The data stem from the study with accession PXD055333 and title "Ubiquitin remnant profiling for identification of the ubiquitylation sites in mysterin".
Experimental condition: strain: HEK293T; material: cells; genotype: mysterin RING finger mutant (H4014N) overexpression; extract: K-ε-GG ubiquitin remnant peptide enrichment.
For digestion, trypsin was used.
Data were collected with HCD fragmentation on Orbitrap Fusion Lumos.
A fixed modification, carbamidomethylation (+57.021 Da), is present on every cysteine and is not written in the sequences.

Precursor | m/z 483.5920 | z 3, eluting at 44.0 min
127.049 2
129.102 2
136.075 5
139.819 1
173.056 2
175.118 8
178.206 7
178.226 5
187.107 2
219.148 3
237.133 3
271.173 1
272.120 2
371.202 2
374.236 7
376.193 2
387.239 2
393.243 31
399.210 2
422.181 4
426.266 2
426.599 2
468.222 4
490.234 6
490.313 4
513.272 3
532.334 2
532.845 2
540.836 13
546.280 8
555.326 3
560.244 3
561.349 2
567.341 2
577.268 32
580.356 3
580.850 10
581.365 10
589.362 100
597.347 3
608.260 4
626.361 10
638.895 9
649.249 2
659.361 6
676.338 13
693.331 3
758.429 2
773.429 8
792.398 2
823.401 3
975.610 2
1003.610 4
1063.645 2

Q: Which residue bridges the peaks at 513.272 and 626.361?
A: The two peaks differ by 113.089; this matches leucine or isoleucine (L/I), residue mass 113.084.

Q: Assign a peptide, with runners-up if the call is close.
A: AGK(gg)AALFVSNNSR - 99%

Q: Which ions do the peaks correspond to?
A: 175.118: y1; 371.202: b3; 376.193: y3; 490.234: y4; 513.272: b5; 560.244: y5-NH3; 577.268: y5; 626.361: b6; 676.338: y6; 773.429: b7; 823.401: y7

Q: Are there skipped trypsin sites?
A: Count: 0.